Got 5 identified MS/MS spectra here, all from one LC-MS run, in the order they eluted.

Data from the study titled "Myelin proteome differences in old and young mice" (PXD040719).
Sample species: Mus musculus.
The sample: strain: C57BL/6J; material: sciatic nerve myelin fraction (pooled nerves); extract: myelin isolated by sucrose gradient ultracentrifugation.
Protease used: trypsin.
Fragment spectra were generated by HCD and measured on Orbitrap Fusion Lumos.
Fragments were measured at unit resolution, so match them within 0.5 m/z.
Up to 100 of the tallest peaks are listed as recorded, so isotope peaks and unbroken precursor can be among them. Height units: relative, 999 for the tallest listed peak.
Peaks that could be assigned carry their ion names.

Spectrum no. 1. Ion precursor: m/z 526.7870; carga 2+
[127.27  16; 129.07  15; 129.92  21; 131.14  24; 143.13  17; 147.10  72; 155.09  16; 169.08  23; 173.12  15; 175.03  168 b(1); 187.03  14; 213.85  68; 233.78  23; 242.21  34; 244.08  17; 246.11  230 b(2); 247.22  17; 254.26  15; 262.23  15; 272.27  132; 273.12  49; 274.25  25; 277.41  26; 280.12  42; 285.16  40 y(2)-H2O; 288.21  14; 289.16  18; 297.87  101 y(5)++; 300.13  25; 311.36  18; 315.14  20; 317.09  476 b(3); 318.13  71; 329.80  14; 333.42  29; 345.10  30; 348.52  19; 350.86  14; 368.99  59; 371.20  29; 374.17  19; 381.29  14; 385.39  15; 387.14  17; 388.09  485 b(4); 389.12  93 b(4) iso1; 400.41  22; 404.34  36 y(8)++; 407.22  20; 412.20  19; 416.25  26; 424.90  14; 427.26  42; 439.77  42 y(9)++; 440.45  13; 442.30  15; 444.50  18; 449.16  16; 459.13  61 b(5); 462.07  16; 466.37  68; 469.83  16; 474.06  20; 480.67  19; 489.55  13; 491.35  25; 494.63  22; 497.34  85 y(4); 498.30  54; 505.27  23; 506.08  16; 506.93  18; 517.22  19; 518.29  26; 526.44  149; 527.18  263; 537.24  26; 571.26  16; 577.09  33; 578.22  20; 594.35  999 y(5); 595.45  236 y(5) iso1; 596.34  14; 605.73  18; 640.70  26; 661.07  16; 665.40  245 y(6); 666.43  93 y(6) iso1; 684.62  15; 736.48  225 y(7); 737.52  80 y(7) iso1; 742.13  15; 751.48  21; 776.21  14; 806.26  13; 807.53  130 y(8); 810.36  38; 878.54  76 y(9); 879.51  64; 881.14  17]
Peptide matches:
* [Carbamyl]-MAAAAPPPRK (0.90)

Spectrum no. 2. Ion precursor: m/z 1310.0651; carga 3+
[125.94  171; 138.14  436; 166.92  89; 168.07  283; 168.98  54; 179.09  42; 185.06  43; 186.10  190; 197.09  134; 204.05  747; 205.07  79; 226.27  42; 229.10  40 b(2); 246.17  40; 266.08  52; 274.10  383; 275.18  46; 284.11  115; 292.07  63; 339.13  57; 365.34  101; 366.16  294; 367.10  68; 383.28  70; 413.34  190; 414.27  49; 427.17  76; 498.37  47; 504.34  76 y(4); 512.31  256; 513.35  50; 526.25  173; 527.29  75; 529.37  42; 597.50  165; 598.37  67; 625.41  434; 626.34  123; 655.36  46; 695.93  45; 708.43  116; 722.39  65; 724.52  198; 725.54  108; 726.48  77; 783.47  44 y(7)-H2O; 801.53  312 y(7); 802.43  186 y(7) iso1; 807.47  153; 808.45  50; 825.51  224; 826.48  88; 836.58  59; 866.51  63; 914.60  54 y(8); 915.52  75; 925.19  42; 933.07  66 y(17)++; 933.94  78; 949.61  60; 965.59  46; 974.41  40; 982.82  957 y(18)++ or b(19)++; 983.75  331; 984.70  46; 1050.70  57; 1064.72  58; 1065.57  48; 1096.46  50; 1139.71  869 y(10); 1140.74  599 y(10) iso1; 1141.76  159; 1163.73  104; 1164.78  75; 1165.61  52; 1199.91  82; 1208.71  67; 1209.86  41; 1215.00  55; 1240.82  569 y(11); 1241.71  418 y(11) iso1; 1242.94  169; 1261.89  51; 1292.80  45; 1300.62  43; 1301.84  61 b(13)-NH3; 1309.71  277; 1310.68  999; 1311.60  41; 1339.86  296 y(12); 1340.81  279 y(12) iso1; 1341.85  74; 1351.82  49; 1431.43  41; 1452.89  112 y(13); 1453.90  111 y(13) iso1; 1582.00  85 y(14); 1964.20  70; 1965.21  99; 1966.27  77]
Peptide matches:
* VEKPEGPRVAVGVGEVGFRVPSVEIVTPQLPTVEVEK selected as M+1 (0.90)

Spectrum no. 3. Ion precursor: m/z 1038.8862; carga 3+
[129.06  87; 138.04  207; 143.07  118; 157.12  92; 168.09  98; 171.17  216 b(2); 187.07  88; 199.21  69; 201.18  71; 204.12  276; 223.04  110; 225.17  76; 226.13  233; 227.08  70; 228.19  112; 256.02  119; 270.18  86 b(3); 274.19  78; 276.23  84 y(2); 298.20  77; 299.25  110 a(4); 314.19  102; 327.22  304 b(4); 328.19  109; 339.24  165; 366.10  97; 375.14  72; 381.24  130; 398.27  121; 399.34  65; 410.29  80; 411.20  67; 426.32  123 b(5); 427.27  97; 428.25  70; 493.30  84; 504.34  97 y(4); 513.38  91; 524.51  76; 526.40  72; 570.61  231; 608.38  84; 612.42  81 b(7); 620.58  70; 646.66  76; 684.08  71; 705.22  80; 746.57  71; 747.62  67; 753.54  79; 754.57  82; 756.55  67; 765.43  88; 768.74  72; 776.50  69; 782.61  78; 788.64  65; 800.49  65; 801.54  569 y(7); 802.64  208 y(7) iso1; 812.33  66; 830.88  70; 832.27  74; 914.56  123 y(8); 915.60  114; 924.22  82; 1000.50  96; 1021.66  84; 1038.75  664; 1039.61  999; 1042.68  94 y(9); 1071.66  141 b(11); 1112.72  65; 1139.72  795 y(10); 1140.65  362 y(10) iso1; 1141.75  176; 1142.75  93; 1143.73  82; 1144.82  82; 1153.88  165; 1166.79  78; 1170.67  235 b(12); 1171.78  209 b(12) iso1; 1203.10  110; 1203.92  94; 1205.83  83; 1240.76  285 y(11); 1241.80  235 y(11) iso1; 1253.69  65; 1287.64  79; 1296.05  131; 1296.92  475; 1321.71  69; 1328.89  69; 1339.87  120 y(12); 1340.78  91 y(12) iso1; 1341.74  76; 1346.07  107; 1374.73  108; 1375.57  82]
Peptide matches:
* VAVGVGEVGFRVPS[Phospho]VEIVTPQLPTVEVEK (0.90)

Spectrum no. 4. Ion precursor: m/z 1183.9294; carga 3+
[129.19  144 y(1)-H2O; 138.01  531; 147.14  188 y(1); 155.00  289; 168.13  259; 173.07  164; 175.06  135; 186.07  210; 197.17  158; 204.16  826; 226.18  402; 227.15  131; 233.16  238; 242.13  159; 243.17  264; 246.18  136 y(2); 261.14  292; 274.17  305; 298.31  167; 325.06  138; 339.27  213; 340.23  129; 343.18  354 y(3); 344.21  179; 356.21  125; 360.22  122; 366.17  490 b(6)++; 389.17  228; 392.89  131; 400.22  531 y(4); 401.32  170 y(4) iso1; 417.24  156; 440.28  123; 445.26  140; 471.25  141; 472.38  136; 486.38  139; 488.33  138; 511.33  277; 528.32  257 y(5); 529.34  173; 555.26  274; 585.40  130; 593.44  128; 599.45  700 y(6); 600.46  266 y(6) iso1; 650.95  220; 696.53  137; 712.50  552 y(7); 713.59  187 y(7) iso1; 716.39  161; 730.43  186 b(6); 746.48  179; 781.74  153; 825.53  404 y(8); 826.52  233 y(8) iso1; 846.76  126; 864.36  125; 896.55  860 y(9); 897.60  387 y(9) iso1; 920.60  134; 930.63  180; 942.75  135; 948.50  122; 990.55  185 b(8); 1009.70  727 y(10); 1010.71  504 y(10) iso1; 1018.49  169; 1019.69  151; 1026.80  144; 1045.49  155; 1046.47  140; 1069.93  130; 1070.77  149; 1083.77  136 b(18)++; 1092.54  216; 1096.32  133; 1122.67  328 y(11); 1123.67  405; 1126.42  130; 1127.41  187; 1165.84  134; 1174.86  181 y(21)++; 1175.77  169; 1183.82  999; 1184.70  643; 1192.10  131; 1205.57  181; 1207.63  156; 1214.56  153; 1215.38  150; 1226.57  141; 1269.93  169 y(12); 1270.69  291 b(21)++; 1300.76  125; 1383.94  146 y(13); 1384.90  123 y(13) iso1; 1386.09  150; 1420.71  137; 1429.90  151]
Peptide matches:
* DEPKPYPYPNLDDFLDDMNFLLALIAQGPVK selected as M+1 (0.95)

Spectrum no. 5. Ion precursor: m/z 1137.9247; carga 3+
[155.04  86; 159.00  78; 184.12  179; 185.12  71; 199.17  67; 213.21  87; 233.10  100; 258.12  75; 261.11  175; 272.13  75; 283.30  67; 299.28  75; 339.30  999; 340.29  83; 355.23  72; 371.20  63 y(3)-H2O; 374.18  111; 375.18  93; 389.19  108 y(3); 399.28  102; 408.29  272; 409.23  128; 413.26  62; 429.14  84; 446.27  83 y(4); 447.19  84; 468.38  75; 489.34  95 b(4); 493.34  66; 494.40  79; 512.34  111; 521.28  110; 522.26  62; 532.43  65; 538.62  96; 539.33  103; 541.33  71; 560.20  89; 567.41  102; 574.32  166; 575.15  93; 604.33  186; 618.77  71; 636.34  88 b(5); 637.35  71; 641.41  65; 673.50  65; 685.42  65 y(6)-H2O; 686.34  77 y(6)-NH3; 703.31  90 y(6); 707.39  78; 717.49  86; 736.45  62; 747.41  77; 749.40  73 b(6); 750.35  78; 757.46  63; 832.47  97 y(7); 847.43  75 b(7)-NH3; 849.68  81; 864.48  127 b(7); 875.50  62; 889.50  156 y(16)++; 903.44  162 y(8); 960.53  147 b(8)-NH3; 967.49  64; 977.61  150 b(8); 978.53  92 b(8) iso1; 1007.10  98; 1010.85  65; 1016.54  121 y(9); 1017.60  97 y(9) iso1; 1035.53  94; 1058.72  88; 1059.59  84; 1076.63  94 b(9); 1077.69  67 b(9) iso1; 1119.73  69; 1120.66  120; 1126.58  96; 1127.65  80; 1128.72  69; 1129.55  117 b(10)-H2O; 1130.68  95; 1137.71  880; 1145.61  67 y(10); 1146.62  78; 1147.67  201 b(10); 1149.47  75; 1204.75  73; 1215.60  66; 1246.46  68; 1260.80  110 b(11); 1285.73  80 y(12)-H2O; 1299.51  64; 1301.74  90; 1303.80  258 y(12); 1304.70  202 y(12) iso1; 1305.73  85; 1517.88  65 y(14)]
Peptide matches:
* NIM[Oxidation]NFIDIVAIIPYFITLGTEIAEQEGNQK selected as M+1 (0.99)